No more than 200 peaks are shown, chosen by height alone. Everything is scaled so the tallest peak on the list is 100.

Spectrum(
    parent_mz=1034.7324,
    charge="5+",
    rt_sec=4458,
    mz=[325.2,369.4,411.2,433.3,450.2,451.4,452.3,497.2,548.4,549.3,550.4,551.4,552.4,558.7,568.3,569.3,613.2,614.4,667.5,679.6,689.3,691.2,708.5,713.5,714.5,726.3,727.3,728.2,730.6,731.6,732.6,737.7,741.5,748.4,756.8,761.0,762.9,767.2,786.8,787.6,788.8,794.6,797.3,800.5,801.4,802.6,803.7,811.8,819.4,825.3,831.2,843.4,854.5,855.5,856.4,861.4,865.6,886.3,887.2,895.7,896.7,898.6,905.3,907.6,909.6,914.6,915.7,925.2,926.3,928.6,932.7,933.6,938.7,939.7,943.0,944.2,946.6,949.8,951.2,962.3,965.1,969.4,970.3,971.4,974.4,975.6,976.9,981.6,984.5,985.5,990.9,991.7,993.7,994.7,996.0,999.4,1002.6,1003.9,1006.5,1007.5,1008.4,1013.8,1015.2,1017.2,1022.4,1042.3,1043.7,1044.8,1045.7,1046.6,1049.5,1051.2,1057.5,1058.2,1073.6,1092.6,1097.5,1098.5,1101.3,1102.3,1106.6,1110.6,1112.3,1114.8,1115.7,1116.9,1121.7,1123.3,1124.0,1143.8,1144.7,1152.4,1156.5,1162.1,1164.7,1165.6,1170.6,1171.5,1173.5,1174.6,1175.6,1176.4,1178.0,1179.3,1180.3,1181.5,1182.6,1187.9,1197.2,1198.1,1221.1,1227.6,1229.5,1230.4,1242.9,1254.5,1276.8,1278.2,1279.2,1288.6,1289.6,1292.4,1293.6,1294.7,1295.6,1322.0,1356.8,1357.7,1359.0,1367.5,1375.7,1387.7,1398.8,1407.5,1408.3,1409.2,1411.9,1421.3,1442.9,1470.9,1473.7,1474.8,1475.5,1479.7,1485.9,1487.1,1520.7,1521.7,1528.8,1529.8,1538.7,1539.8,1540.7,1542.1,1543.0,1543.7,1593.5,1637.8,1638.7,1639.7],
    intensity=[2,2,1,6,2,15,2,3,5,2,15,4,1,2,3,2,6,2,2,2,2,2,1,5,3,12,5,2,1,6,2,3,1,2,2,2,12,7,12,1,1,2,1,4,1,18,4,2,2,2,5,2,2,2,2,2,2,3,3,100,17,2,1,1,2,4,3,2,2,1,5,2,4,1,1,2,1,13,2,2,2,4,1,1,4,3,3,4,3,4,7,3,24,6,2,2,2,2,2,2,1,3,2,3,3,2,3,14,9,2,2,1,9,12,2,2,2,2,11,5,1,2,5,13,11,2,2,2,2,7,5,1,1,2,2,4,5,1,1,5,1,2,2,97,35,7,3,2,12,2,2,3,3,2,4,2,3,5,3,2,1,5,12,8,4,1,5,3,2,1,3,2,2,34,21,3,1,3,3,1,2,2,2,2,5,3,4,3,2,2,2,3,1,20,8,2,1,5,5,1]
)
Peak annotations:
451.4	y(1)+
452.3	y(1)+ isotope
550.4	y(2)+
551.4	y(2)+ isotope
713.5	y(3)+
800.5	y(4)+
801.4	y(4)+ isotope
802.6	b(10)++
895.7	b(12)++
914.6	y(5)+
915.7	y(5)+ isotope
993.7	b(14)++
1043.7	y(6)+
1044.8	y(16)++
1057.5	b(15)++
1101.3	y(17)++
1114.8	y(7)+
1115.7	y(7)+ isotope
1179.3	b(18)++
1407.5	y(22)++
1542.1	b(24)++
Shortlist: {"(tmtpro)-K(tmtpro)QPPGSEEAAGEPVQN(deam)GAPEEEQLPPESSYSLLAENSYVK(tmtpro)": "medium, 75%"}
Observed mass: 5168.626 Da

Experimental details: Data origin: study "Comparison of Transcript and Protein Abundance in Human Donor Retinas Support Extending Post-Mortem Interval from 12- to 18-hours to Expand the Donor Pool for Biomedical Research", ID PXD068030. Sample species: Homo sapiens. Recorded for this sample: material: retina (macular punch inferior to fovea); mixed in multiplex: post-mortem interval 12 h and 18 h, 7 donors; fraction: high pH fraction 23% acetonitrile. Protein digestion was performed with trypsin. For these measurements the instrument was Orbitrap Eclipse and fragmentation was done by CID. MS2 resolution: low (0.5 m/z tolerance).